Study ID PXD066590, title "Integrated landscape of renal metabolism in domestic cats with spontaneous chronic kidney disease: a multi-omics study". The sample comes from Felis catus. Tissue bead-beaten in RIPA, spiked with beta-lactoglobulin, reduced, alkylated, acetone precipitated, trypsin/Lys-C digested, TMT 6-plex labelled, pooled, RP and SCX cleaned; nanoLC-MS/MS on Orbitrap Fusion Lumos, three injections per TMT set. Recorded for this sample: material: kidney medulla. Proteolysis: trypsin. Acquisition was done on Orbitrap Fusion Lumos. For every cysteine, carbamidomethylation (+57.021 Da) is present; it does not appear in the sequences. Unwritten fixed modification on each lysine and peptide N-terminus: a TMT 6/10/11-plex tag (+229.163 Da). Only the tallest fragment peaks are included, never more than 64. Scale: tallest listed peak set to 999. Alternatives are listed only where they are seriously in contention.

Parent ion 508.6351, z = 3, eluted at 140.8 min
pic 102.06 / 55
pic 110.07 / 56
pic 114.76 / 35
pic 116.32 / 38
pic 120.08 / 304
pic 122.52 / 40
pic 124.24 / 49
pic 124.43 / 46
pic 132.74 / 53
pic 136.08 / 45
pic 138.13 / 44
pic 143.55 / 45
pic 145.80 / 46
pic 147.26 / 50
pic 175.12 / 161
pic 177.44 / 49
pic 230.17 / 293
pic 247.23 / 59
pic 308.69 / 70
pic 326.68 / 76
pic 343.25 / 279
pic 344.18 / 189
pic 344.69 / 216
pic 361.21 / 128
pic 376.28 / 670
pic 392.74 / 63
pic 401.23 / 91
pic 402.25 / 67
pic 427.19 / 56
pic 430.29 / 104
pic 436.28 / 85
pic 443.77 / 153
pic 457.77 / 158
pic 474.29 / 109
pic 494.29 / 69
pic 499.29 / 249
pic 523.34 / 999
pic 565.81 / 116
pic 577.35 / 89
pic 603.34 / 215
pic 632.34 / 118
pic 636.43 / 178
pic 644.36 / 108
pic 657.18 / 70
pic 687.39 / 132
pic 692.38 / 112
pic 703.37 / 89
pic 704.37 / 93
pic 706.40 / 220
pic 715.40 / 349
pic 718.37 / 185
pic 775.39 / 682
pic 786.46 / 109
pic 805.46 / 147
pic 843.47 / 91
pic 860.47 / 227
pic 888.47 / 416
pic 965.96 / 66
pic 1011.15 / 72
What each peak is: 523.34 y2, 775.39 b5, 376.28 y1, 888.47 b6, 120.08 Imm-F, 230.17 intact tag, 343.25 b1, 860.47 a6, 603.34 b3, 718.37 b4, 636.43 y3, 474.29 b2, 102.06 Imm-E
Ranked matches: {"IMEN(+0.98)GLLFK": "99%"}
Formula: C65[13C]8H120N12[15N]2O18S; Monoisotopic mass: 1522.8835 Da; Mass error: -0.0 ppm; From protein: Glycerol-3-phosphate dehydrogenase [NAD(+)] (GPD1L, A0ABI7WYZ4); Protein's organism: Felis catus